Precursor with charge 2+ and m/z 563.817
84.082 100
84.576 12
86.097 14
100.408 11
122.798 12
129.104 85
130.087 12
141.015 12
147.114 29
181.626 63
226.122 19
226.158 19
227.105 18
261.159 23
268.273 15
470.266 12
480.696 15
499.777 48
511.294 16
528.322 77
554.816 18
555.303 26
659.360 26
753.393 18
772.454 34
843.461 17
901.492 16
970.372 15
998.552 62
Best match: KPEIMPGLNK, 0.99
Formula: C50H87N13O14S | Theoretical neutral mass: 1125.6216 Da | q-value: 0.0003 | Observed mass: 1125.619 Da | Residues the ladder does not order: P6-G7
Interpreted peaks: 147.114 = y1; 261.159 = y2; 528.322 = y5; 659.360 = y6; 772.454 = y7; 901.492 = y8; 998.552 = y9; 499.777 = y9++; 226.158 = b2; 753.393 = b7; 129.104 = y1-H2O; 130.087 = y1-NH3; 511.294 = y5-NH3; 554.816 = parent-H2O++; 555.303 = parent-NH3++; 227.105 = int PE; 84.082 = K-NH3 immonium; 86.097 = L/I immonium

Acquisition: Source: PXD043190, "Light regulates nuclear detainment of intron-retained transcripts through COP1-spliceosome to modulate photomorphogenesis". This one is from Arabidopsis thaliana. Experimental condition: genotype: DCS1 overexpression (YFP tag); treatment: immunoprecipitation bait DCS1 (YFP tag). Protease for the digest: trypsin. Spectra were recorded on Orbitrap Fusion using HCD fragmentation.